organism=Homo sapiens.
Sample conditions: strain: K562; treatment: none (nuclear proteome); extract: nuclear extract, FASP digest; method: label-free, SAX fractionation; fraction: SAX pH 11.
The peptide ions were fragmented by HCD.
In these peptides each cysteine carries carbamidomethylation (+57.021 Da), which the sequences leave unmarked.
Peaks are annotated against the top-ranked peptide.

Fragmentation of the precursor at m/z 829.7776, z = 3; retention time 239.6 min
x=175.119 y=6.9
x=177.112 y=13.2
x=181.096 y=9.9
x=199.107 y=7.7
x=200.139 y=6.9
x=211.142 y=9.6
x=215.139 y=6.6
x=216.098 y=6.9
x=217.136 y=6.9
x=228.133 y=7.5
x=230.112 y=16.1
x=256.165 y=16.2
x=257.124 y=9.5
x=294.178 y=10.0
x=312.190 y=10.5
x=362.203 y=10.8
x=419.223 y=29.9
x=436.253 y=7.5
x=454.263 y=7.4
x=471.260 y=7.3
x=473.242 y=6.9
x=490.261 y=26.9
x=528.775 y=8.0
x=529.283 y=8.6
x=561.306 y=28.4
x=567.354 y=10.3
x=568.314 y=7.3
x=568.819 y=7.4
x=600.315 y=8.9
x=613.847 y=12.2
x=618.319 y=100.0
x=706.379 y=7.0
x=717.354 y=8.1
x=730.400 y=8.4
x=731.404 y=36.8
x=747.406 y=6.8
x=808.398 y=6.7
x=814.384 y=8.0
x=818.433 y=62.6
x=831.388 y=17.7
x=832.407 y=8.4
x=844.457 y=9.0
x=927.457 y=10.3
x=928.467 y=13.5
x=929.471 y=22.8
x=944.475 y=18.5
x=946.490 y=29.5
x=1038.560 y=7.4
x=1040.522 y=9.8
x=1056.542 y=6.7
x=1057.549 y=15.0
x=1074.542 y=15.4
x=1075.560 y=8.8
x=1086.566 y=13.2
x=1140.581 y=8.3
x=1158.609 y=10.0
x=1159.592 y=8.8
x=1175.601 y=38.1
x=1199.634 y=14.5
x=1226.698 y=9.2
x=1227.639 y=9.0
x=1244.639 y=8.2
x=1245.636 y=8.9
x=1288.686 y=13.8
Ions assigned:
| m/z | ion |
|---|---|
| 618.319 | y7+ |
| 818.433 | y9+ |
| 1175.601 | y12+ |
| 731.404 | y8+ |
| 419.223 | y4+ |
| 946.490 | y10+ |
| 561.306 | y6+ |
| 490.261 | y5+ |
| 929.471 | y10-NH3+ |
| 256.165 | b3+ |
| 230.112 | TQ internal |
| 1074.542 | y11+ |
| 1199.634 | b11+ |
| 1288.686 | y13+ |
| 928.467 | y10-H2O+ |
| 1086.566 | b10+ |
| 362.203 | y3+ |
| 312.190 | LPT internal |
| 567.354 | b6+ |
| 294.178 | LPT-H2O internal |
| 181.096 | PT-H2O internal |
| 211.142 | LP internal |
| 257.124 | QQ internal |
| 844.457 | b8+ |
| 600.315 | y7-H2O+ |
| 730.400 | b7+ |
| 717.354 | PTLYNQ internal |
| 528.775 | y11-H2O++ |
| 199.107 | PT internal |
| 228.133 | NL internal |
| 436.253 | b5-H2O+ |
| 454.263 | b5+ |
| 200.139 | NL-CO internal |
| 473.242 | y5-NH3+ |
| 216.098 | QS internal |
| 1056.542 | y11-H2O+ |
| 215.139 | TL internal |
Top hit: AALPTLYNQNLLTQQSIGAAGSQK
Est. probability: 0.99
Modifications: none
Chemical formula: C108H179N31O36
Monoisotopic mass: 2486.3129 Da
Error: -0.8 ppm
Matched intensity: 72%
Backbone bonds with an ion: 17 of 23
Protein: CUGBP Elav-like family member 1 (CELF1, Q92879)
Position in protein: 372-395
Organism: Homo sapiens
Residues whose order the peaks leave open: A1-L3, P4-T5, Q9-N10, S22-K24